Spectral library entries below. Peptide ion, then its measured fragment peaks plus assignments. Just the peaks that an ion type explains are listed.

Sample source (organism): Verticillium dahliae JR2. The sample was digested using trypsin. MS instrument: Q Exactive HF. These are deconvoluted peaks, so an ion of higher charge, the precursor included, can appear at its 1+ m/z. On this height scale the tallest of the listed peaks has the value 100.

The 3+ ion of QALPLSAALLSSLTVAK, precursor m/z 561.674
mass=129.102, height=5 (y1-H2O)
mass=147.113, height=10 (y1)
mass=157.133, height=3 (internal-AL-CO)
mass=183.149, height=7 (internal-LP-CO)
mass=185.128, height=3 (internal-AL)
mass=200.103, height=8 (b2)
mass=201.123, height=10 (y2-NH3)
mass=211.144, height=8 (internal-LP)
mass=218.150, height=19 (y2)
mass=280.165, height=7 (internal-PLS-H2O)
mass=284.160, height=5 (internal-SLT-H2O)
mass=298.175, height=6 (internal-PLS)
mass=302.172, height=5 (internal-SLT)
mass=313.188, height=15 (b3)
mass=317.219, height=13 (y3)
mass=369.212, height=3 (internal-PLSA)
mass=389.202, height=7 (internal-SSLT)
mass=393.209, height=3 (b4-NH3)
mass=410.241, height=3 (b4)
mass=418.267, height=17 (y4)
mass=440.249, height=9 (internal-PLSAA)
mass=531.348, height=6 (y5)
mass=553.334, height=7 (internal-PLSAAL)
mass=592.344, height=24 (b6-H2O)
mass=610.356, height=11 (b6)
mass=618.382, height=30 (y6)
mass=663.382, height=38 (b7-H2O)
mass=681.392, height=36 (b7)
mass=687.402, height=3 (y7-H2O)
mass=705.414, height=100 (y7)
mass=734.421, height=15 (b8-H2O)
mass=735.410, height=10 (b8-NH3)
mass=752.430, height=57 (b8)
mass=800.481, height=3 (y8-H2O)
mass=818.499, height=55 (y8)
mass=847.498, height=6 (b9-H2O)
mass=865.508, height=6 (b9)
mass=931.587, height=12 (y9)
Match confidence: very high

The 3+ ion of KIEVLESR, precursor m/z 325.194
mass=72.081, height=25 (Imm-V)
mass=84.045, height=10 (Imm-E-H2O)
mass=84.081, height=55 (Imm-K-NH3)
mass=86.097, height=100 (Imm-L/I)
mass=101.108, height=5 (a1)
mass=102.055, height=14 (Imm-E)
mass=112.087, height=2 (Imm-R-NH3)
mass=158.093, height=12 (y1-NH3)
mass=175.119, height=23 (y1)
mass=187.095, height=5 (y3-H2O²⁺)
mass=214.192, height=5 (a2)
mass=215.139, height=2 (internal-IE-CO)
mass=224.175, height=5 (b2-H2O)
mass=225.159, height=2 (b2-NH3)
mass=242.186, height=3 (b2)
mass=243.134, height=5 (internal-IE)
mass=245.125, height=7 (y2-NH3)
mass=252.643, height=2 (y4²⁺)
mass=262.151, height=56 (y2)
mass=342.203, height=2 (internal-IEV)
mass=353.218, height=7 (b3-H2O)
mass=354.205, height=2 (b3-NH3)
mass=371.228, height=14 (b3)
mass=373.183, height=29 (y3-H2O)
mass=391.193, height=80 (y3)
mass=442.302, height=16 (a4)
mass=452.287, height=6 (b4-H2O)
mass=453.274, height=2 (b4-NH3)
mass=470.298, height=25 (b4)
mass=504.279, height=10 (y4)
Match confidence: very high

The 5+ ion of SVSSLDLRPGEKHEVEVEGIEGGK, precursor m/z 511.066
mass=186.123, height=10 (y2-H2O)
mass=186.597, height=12 (y4-H2O²⁺)
mass=187.108, height=57 (b2)
mass=201.123, height=15 (internal-SL)
mass=204.135, height=22 (y2)
mass=229.118, height=12 (internal-LD)
mass=252.146, height=4 (y5²⁺)
mass=261.156, height=88 (y3)
mass=267.109, height=4 (internal-HE)
mass=274.139, height=4 (b3)
mass=372.188, height=65 (y4-H2O)
mass=390.198, height=96 (y4)
mass=403.180, height=5 (internal-SSLD)
mass=503.278, height=12 (y5)
mass=560.305, height=100 (y6)
mass=641.814, height=5 (y12²⁺)
mass=671.334, height=10 (y7-H2O)
mass=689.348, height=32 (y7)
mass=695.360, height=6 (b13-NH3²⁺)
mass=768.395, height=4 (b14²⁺)
mass=788.405, height=13 (y8)
mass=917.458, height=16 (y9)
mass=1963.018, height=22 (y18)
mass=2078.053, height=19 (y19)
mass=2191.123, height=42 (y20)
mass=2278.147, height=14 (y21)
Match confidence: very high